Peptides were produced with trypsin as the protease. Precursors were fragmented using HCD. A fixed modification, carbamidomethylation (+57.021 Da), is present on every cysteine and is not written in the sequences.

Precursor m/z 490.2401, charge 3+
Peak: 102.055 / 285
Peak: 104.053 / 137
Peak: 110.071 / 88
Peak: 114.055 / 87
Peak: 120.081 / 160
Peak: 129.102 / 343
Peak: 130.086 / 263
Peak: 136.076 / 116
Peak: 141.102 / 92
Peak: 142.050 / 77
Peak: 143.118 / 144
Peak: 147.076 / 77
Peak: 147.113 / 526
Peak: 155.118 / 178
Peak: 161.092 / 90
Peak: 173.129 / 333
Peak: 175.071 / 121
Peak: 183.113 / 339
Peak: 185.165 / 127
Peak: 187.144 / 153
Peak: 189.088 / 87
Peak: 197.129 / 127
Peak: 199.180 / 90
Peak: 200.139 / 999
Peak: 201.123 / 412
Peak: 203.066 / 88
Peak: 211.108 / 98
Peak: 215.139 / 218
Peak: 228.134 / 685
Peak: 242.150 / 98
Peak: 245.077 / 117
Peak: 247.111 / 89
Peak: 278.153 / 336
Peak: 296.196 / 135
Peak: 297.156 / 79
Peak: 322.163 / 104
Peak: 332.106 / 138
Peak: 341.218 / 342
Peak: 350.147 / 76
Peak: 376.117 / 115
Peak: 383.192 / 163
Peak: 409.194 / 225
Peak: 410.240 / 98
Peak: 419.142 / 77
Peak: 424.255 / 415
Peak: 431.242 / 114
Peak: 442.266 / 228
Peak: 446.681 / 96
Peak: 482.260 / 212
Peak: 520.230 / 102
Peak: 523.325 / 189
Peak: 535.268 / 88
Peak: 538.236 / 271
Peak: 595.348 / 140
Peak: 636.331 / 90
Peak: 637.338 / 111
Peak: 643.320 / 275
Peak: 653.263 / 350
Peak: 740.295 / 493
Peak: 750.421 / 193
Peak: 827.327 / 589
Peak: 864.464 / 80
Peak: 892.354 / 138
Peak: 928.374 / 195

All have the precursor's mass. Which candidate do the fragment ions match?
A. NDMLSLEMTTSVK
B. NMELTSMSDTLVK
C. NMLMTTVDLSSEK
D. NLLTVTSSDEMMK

Selected: D, NLLTVTSSDEMMK. b and y ions matched to peaks: 1 for A, 1 for B, 1 for C and 11 for D.

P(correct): 99%
Annotated peaks: Imm-E at 102.055; Imm-M at 104.053; y1-H2O at 129.102; y1-NH3 at 130.086; int. SS-CO at 147.076; y1 at 147.113; int. TS-CO at 161.092; int. TV-CO at 173.129; int. SS at 175.071; int. TV-H2O at 183.113; int. LT-CO at 187.144; int. TS at 189.088; int. LT-H2O at 197.129; a2 at 200.139; int. TV at 201.123; int. SD at 203.066; b2-NH3 at 211.108; int. LT at 215.139; b2 at 228.134; int. DE at 245.077; y2 at 278.153; int. SDE at 332.106; b3 at 341.218; int. DEM at 376.117; y3 at 409.194; int. SSDE at 419.142; b4-H2O at 424.255; b4 at 442.266; y4-H2O at 520.230; b5-H2O at 523.325; y4 at 538.236; y5 at 653.263; y6 at 740.295; y7 at 827.327; y8 at 928.374